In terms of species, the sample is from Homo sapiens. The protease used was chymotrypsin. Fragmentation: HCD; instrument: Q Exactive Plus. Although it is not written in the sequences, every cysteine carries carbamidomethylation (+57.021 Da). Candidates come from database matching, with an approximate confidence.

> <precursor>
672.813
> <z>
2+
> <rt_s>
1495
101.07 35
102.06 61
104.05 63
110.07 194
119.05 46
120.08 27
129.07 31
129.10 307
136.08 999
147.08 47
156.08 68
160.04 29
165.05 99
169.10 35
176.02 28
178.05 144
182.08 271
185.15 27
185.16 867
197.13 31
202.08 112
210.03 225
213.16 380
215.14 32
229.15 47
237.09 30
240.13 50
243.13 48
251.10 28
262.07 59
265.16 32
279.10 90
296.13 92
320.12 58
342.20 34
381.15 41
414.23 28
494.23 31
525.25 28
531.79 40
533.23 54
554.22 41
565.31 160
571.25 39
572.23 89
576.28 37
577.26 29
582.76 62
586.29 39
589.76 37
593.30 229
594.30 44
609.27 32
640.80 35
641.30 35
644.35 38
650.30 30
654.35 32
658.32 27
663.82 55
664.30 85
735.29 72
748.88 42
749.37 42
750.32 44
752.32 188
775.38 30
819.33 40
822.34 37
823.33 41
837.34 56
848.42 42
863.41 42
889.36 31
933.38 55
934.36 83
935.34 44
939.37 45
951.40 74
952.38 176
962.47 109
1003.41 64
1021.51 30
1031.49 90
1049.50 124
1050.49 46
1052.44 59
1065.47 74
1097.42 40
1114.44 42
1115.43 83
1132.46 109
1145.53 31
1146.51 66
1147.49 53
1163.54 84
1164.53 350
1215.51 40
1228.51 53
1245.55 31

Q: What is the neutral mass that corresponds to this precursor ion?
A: Mass (neutral) 1343.611 Da, computed as (m/z − 1.00728) × 2.

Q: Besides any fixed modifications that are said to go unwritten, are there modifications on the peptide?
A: Modifications to report: none.

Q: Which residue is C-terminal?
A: Y = tyrosine.

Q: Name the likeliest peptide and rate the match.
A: VLENHPGTNSNY
Probability correct: 0.99
Other possibilities: n/a

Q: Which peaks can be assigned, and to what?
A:
m/z 102.06: Imm-E
m/z 110.07: Imm-H
m/z 136.08: Imm-Y
m/z 182.08: y1
m/z 185.16: a2
m/z 202.08: int. NS
m/z 213.16: b2
m/z 215.14: int. LE-CO
m/z 243.13: int. LE
m/z 279.10: y2-NH3
m/z 296.13: y2
m/z 342.20: b3
m/z 381.15: int. ENH
m/z 525.25: b10++
m/z 565.31: a5
m/z 571.25: int. PGTNSN
m/z 576.28: b5-NH3
m/z 593.30: b5
m/z 664.30: prec-NH3++
m/z 735.29: y7-NH3
m/z 752.32: y7
m/z 848.42: b8
m/z 962.47: b9
m/z 1021.51: a10
m/z 1031.49: b10-H2O
m/z 1049.50: b10
m/z 1115.43: y10-NH3
m/z 1132.46: y10
m/z 1145.53: b11-H2O
m/z 1146.51: b11-NH3
m/z 1163.54: b11
m/z 1228.51: y11-NH3
m/z 1245.55: y11

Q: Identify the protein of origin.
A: Heterochromatin protein 1-binding protein 3 (HP1BP3, Q5SSJ5), residues 368 to 379.